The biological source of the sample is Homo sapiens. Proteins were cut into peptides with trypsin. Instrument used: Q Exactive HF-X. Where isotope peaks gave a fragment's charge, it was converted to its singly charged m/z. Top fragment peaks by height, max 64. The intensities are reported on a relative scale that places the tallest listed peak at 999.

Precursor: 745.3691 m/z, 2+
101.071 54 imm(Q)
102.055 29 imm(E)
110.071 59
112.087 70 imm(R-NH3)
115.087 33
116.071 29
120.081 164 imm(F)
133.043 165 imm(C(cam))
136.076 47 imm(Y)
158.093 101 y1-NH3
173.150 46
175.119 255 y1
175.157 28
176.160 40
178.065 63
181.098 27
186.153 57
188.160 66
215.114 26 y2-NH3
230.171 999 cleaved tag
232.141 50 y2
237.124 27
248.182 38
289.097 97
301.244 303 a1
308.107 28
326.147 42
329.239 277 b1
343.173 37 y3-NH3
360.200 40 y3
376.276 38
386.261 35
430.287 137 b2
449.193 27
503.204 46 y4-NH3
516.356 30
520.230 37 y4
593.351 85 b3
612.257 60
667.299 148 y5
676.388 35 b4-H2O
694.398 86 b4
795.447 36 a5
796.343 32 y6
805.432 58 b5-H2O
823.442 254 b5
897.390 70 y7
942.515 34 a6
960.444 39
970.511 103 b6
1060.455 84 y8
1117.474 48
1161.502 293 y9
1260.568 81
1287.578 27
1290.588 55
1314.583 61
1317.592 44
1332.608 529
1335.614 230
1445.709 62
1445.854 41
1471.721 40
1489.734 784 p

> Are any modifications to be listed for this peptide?
Yes. To report: a TMT 6/10/11-plex tag on the N-terminus and carbamidomethylation on C7.

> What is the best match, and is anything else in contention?
[TMT6plex]-VTYTEFC[Carbamidomethyl]QGR
P(correct): 99%